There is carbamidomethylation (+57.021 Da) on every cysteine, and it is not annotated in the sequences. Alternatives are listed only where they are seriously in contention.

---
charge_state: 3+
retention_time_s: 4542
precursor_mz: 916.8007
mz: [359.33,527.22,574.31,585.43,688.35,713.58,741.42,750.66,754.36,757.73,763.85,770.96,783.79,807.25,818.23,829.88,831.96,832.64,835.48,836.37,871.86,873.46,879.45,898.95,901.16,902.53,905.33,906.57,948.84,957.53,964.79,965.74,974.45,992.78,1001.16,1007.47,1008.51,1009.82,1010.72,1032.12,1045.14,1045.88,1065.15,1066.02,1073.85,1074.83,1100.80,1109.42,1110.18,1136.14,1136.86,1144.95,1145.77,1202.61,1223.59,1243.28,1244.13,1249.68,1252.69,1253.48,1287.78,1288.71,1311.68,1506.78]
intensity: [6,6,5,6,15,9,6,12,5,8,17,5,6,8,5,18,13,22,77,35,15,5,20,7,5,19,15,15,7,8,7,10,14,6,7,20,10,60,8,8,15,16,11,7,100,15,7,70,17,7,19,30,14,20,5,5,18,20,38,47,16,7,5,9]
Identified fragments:
y(5)+ 574.31
y(6)+ 688.35
y(7)+ 835.48
y(8)+ 906.57
y(9)+ 1007.47
y(11)+ 1249.68
y(13)+ 1506.78
y(14)++ 831.96
y(17)++ 974.45
y(18)++ 1009.82
y(19)++ 1045.14
y(20)++ 1073.85
y(21)++ 1109.42
y(22)++ 1144.95
y(22)+++ 763.85
y(24)++ 1252.69
y(25)+++ 879.45
b(15)++ 750.66
b(16)++ 807.25
b(17)++ 871.86
b(19)++ 957.53
b(25)++ 1287.78
y(16)-H2O++ 901.16
b(6)-H2O+ 585.43
b(15)-H2O++ 741.42
a(10)+ 902.53
y(7)+ isotope 836.37
y(9)+ isotope 1008.51
Candidate sequences:
1) LMTDAAGAAQGVRKEIETAFNAQAER: 99%
Mods: none | Chemical formula: C115H190N36O40S | Theoretical neutral mass: 2747.3661 Da | Order not fixed by the main ion series: T3-D4, Q10-V12, K14-E15, A22-E25

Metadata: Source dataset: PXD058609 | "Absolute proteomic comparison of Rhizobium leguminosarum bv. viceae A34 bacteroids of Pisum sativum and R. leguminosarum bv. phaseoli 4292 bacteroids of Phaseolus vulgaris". Proteins were cut into peptides with trypsin. MS2 spectra: CID, acquired on LTQ Orbitrap. Fragment tolerance: 0.5 m/z.